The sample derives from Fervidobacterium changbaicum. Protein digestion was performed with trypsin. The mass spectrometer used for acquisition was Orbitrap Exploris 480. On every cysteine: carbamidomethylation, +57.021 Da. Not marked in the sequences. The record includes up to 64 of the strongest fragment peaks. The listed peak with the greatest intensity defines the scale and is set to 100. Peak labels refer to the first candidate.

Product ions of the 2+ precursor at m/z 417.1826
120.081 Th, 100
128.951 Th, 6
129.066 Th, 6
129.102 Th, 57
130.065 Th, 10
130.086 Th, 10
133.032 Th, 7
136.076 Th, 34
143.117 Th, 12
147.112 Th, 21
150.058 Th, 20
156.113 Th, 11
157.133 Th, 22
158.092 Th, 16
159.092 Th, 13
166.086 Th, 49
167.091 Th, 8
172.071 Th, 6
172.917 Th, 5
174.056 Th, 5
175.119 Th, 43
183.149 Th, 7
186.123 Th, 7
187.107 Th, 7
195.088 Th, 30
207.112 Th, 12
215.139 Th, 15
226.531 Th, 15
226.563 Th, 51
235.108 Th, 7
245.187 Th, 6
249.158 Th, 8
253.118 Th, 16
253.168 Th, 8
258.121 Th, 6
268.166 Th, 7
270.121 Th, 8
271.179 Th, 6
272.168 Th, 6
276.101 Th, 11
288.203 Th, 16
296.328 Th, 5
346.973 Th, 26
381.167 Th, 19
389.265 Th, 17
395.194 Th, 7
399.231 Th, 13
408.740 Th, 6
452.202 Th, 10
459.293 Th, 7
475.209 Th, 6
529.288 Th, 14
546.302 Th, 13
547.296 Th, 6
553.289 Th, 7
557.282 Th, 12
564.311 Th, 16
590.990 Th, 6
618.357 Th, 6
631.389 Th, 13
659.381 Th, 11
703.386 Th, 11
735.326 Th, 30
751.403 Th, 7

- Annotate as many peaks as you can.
  immonium F (120.081) | immonium W (159.092) | y1 (166.086) | a2 (167.091) | b2 (195.088) | y2-H2O (235.108) | y2 (253.118) | b3 (381.167) | b4 (452.202)

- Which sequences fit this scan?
  GHWAESF (95%)

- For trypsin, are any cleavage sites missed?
  No missed sites.

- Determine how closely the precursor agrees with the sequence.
  The m/z calculates to 417.1825, so the error is +0.3 ppm.

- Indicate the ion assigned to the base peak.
  The annotation at m/z 120.081 is immonium F, which stands for the immonium ion of phenylalanine.

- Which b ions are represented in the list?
  b2, b3 and b4.